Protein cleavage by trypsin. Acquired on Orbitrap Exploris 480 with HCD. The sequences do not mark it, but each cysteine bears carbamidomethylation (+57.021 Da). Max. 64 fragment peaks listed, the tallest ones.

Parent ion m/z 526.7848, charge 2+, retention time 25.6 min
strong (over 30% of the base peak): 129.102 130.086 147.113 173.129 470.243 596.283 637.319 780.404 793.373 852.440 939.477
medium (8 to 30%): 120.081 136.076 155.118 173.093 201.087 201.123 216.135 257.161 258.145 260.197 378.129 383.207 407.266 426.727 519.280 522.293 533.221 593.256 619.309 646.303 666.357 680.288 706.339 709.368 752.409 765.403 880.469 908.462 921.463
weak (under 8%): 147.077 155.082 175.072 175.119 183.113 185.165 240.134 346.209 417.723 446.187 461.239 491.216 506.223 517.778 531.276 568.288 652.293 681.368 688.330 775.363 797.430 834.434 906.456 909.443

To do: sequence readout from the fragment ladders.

A neutral mass of 1051.555 Da follows from the precursor at m/z 526.7848 with charge 2+.

y series read C-terminus first; origin at water plus a proton (19.018):
y1 147.113: +128.095 = K
y2 260.197: +113.084 = L/I
y3 407.266: +147.069 = F
y4 522.293: +115.027 = D
y5 637.319: +115.026 = D
y7 852.440: +215.121 = possibly K + S
y8 939.477: +87.037 = S
End of the y ladder to MH+: 113.09 = L/I

For the b series, read from the N-terminus and start from a proton (1.007):
b2 201.123: +200.116 = possibly L/I + S, or T + V
b? 531.276: +330.153 = a gap that this step does not resolve
b? 646.303: +115.027 = D
b? 793.373: +147.070 = F
b? 906.456: +113.083 = L/I
Going from the last b ion to the whole peptide (MH+ minus water): 128.10 = K

Combined: LS<215.121>DDFLK. These steps give only the mass of each gap. Leu and Ile weigh the same, so both are written L.

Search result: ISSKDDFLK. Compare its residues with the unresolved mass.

215.121 Da is SK, whose residues add up to 215.127.
Peptide mass: 1051.555 Da (calculated).

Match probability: 99%
Annotated peaks: y1 (147.11), y2 (260.20), y3 (407.27), y4 (522.29), y5 (637.32), y6++ (383.21), y7 (852.44), y7++ (426.73), y8 (939.48), y8++ (470.24), b2 (201.12), b5 (531.28), b6 (646.30), b7 (793.37), b8 (906.46), y1-H2O (129.10), y1-NH3 (130.09), y5-H2O (619.31), y7-H2O (834.43), y7-H2O++ (417.72), y8-H2O (921.46), y8-H2O++ (461.24), b2-H2O (183.11), b7-H2O (775.36), a2 (173.13), parent-H2O++ (517.78), int. SS-CO (147.08), int. SS (175.07), int. SK (216.14), int. DDF (378.13), int. SKDD (446.19), int. DDFL (491.22), int. KDDF (506.22), imm. F (120.08)